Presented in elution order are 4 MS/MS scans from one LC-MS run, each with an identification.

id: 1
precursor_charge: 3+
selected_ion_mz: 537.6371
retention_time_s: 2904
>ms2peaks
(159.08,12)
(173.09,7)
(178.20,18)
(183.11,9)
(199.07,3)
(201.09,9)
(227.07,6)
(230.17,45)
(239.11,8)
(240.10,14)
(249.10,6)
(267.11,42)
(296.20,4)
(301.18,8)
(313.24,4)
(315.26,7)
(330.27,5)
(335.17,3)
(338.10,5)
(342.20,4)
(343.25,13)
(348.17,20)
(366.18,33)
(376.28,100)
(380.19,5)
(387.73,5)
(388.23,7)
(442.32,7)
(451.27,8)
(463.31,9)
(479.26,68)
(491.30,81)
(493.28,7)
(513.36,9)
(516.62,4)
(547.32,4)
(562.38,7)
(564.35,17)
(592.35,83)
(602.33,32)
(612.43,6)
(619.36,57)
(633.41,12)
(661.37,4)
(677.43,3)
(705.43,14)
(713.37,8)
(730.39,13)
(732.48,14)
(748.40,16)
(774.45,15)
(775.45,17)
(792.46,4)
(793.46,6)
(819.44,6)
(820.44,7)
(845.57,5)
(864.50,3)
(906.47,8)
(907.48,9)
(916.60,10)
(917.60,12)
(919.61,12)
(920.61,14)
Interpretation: HEVLLISAEQDK[+229.1629] 99%
Formula: C68[13C]4H120N17[15N]O23
Taxon: Mus musculus
Neutral mass: 1609.889 Da
Residues whose order the peaks leave open: H1-E2
Annotation:
376.28 → y1
592.35 → b5
491.30 → y2
479.26 → b4
619.36 → y3
230.17 → intact tag
267.11 → b2
366.18 → b3
602.33 → y3-17
348.17 → b3-18
564.35 → a5
748.40 → y4
774.45 → b7-18
705.43 → b6
730.39 → y4-18
159.08 → internal SA
907.48 → y6 13C
201.09 → internal AE
906.47 → y6
451.27 → a4
301.18 → y3-18^2
239.11 → a2
173.09 → internal AE-28
819.44 → y5
249.10 → b2-18
387.73 → b7-18^2
342.20 → internal EVL
792.46 → b7
677.43 → a6

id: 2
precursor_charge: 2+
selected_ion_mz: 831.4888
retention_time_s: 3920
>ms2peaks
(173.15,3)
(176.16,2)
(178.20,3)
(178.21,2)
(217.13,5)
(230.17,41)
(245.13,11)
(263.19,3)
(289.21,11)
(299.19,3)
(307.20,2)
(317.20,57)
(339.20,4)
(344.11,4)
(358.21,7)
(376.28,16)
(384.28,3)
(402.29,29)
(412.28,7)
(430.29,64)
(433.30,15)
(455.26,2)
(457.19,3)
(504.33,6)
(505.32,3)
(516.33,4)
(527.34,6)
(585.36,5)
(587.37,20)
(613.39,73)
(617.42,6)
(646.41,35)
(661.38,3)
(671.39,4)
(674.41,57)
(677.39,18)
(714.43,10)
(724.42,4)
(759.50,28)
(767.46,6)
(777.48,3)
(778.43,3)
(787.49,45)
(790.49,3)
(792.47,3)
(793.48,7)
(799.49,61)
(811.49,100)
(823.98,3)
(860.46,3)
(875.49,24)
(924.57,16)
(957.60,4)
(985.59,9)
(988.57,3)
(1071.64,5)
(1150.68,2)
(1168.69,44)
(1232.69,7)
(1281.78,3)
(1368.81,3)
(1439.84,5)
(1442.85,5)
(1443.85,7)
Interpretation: [+229.1629]-SLPFLPTPM[+15.9949]GK[+229.1629] 98%
Formula: C72[13C]8H130N14[15N]2O19S
Taxon: Mus musculus
Neutral mass: 1660.963 Da
Residues whose order the peaks leave open: P8-M9
Annotation:
811.49 → y6-64
613.39 → y4-64
430.29 → b2
799.49 → p-64^2
317.20 → b1
674.41 → b4
787.49 → b5
1168.69 → y9-64
230.17 → intact tag
646.41 → a4
402.29 → a2
759.50 → a5
875.49 → y6
677.39 → y4
376.28 → y1
924.57 → y7-64
433.30 → y2
289.21 → a1
714.43 → y5-64
985.59 → b7
358.21 → internal LPF
1232.69 → y9
412.28 → b2-18
527.34 → b3
1071.64 → y8-64
516.33 → y3-64
957.60 → a7
1281.78 → y10-64
988.57 → y7
778.43 → y5
455.26 → internal PFLP

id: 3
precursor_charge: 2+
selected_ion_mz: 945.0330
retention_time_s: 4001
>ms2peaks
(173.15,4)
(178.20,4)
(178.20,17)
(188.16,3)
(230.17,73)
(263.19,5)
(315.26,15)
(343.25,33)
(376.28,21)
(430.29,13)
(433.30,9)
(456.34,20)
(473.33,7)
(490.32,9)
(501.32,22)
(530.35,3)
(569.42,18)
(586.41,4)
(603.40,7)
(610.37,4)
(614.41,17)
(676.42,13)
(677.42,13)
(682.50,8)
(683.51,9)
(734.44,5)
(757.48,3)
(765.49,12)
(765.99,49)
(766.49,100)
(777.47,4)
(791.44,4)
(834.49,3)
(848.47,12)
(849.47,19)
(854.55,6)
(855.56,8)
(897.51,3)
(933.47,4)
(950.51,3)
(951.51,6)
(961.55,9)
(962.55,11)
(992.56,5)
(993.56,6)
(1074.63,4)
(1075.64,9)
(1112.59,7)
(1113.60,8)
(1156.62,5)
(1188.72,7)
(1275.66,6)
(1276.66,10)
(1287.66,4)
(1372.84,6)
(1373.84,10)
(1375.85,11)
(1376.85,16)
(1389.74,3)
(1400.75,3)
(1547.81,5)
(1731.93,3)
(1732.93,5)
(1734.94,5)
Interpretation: [+229.1629]-LSAIYGGTYMLNK[+229.1629] 99%
Formula: C81[13C]8H143N17[15N]2O23S
Neutral mass: 1888.051 Da
Residues whose order the peaks leave open: G7-T8
Annotation:
230.17 → intact tag
343.25 → b1
501.32 → b3
376.28 → y1
614.41 → b4
315.26 → a1
430.29 → b2
490.32 → y2
1113.60 → y8 13C
473.33 → a3
603.40 → y3
1112.59 → y8
1275.66 → y9
993.56 → b8 13C
734.44 → y4
992.56 → b8
777.47 → b5
586.41 → a4
897.51 → y5
834.49 → b6

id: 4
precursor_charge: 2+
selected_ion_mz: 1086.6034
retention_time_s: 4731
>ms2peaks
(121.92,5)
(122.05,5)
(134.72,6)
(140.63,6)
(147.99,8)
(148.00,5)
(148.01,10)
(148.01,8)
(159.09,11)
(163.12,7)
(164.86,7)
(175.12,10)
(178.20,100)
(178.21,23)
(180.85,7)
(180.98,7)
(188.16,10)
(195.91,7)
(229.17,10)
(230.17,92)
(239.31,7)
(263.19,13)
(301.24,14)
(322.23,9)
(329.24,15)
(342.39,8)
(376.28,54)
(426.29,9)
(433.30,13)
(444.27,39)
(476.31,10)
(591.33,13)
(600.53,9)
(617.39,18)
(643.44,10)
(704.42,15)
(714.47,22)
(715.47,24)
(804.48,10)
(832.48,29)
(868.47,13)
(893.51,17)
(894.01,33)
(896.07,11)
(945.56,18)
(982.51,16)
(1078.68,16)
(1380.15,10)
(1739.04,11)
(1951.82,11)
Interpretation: [+229.1629]-VDFLQLMINSQNYK[+229.1629] selected as M+1 99%
Formula: C93[13C]8H161N21[15N]2O27S
Taxon: Mus musculus
Neutral mass: 2171.192 Da (M+1 peak)
Residues whose order the peaks leave open: M7-I8, S10-Y13
Annotation:
230.17 → intact tag
376.28 → y1
444.27 → b2
832.48 → b5
945.56 → b6
982.51 → y6
329.24 → b1
704.42 → b4
301.24 → a1
868.47 → y5
591.33 → b3
804.48 → a5

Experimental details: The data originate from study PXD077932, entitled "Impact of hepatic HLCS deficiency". Sampled organism(s): Mus musculus. Study of how liver-specific loss of the biotin ligase Hlcs, which removes all biotin-dependent carboxylation, changes the liver proteome. Livers of 24 h fasted Hlcs floxed mice injected with eGFP (control) or iCre virus were pooled in one TMT 10-plex set and fractionated into 24 fractions. Sample details: run type: fraction series; material: liver; genotype: Hlcs floxed; time: 24 h fasted; tmt mix: eGFP-injected control and iCre-injected Hlcs liver knockout; fraction: 24. Proteins were cut into peptides with trypsin. Setup: Orbitrap Fusion Lumos, HCD.